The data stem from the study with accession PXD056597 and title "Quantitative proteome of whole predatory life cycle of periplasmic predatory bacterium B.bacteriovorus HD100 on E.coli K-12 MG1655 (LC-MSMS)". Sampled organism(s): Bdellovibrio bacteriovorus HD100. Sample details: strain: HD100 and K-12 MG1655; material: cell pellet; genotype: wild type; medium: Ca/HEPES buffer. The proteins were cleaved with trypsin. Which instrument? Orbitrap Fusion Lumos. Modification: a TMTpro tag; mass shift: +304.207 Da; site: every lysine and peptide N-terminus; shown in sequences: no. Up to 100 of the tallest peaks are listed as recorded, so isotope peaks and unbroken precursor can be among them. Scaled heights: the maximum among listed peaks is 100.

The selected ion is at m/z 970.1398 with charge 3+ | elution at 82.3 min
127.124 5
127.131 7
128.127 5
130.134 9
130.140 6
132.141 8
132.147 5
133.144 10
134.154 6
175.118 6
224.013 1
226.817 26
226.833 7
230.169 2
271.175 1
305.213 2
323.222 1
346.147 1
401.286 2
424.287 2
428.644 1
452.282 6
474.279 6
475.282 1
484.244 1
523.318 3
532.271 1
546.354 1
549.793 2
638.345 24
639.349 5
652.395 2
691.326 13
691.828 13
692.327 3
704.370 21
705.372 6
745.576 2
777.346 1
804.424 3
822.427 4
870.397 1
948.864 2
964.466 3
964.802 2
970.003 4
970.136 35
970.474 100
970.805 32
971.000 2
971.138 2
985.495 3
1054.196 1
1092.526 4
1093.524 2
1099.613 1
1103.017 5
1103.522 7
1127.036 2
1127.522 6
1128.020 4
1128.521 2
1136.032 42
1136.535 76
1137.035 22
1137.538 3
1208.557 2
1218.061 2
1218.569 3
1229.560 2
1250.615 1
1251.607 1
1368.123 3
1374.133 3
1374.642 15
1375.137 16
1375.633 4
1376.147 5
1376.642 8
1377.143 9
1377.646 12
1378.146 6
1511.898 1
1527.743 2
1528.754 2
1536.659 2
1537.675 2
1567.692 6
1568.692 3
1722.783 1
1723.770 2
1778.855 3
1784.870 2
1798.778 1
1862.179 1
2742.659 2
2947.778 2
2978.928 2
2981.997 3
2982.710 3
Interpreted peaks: 175.118 y1 +R, 474.279 y3 +WL, 704.370 y5 +TE, 691.326 y10²⁺, 777.346 y12²⁺ +GD, 870.397 y14²⁺ +SV, 1136.032 y19²⁺, 452.282 b1 +F, 523.318 b2 +A, 638.345 b3 +D, 822.427 b5 +PS, 985.495 b6 +Y, 1527.743 b12, 1103.017 b17²⁺, 1218.061 b19²⁺ +TE, 271.175 y2-NH3, 1536.659 y12-NH3, 1127.036 y19-H2O²⁺, 1127.522 y19-NH3²⁺, 804.424 b5-H2O, 424.287 a1, 964.466 prec-NH3³⁺, 970.136 prec³⁺, 532.271 int. PSYLA, 305.213 tag ion, 127.124 tag reporter, 127.131 tag reporter, 128.127 tag reporter, 130.134 tag reporter, 130.140 tag reporter, 132.141 tag reporter, 132.147 tag reporter, 133.144 tag reporter, 134.154 tag reporter, 475.282 y3+i, 639.349 b3+i, 691.828 y10²⁺+i, 692.327 y10²⁺+2i, 705.372 y5+i, 964.802 prec-NH3³⁺+i, 970.474 prec³⁺+i, 970.805 prec³⁺+2i, 971.138 prec³⁺+3i, 1103.522 b17²⁺+i, 1128.020 y19-NH3²⁺+i, 1128.521 y19-NH3²⁺+2i, 1136.535 y19²⁺+i, 1137.035 y19²⁺+2i, 1137.538 y19²⁺+3i, 1218.569 b19²⁺+i, 1528.754 b12+i, 1537.675 y12-NH3+i
Peptide: FADPSYLASVGDNREYDTEWLR - confident, 99%
Modifications: only the fixed ones; Chemical formula: C124[13C]7H191N31[15N]2O42; Calculated mass: 2907.4000 Da; Bond coverage: 11 of 21; Organism: Bdellovibrio bacteriovorus; Precursor neutral mass: 2907.398 Da